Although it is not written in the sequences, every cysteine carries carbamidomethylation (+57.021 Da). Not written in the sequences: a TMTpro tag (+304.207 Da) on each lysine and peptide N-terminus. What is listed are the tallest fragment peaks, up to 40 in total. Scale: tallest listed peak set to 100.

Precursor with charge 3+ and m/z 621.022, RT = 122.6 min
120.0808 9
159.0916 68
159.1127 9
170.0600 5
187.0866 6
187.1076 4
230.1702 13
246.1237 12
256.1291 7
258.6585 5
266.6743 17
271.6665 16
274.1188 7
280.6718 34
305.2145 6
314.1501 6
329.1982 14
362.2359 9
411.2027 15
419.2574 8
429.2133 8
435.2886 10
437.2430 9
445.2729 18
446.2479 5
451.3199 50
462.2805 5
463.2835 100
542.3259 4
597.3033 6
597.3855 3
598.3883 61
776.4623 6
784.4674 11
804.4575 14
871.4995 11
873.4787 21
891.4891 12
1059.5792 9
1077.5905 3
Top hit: GTPPFSVSWFK (very high, 99%)
PTMs: only the fixed ones
Elemental formula: C78[13C]14H135N15[15N]4O21
Calculated monoisotopic mass: 1860.0431 Da
Intensity explained: 73%
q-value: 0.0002
Source protein: Titin (TTN, Q8WZ42)
Protein positions: 8727-8737
Observed mass: 1860.044 Da
Order not shown by the fragments: P3-F5
Fragment annotation:
451.3199,y1
598.3883,y2
784.4674,y3
871.4995,y4
362.2359,b1
463.2835,b2
804.4575,b5
891.4891,b6
1077.5905,b8
445.2729,b2-H2O
542.3259,b3-H2O
873.4787,b6-H2O
1059.5792,b8-H2O
435.2886,a2
776.4623,a5
159.1127,int. SV-CO
187.1076,int. SV
246.1237,int. SW-CO
274.1188,int. SW
429.2133,int. PPFS
120.0808,F immonium
159.0916,W immonium
305.2145,cleaved tag

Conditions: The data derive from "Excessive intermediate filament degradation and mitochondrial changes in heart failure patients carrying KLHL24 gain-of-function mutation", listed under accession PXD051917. This one is from Homo sapiens. Proteins were cut into peptides with trypsin. The instrument in this experiment was Orbitrap Exploris 480; ions were fragmented by HCD.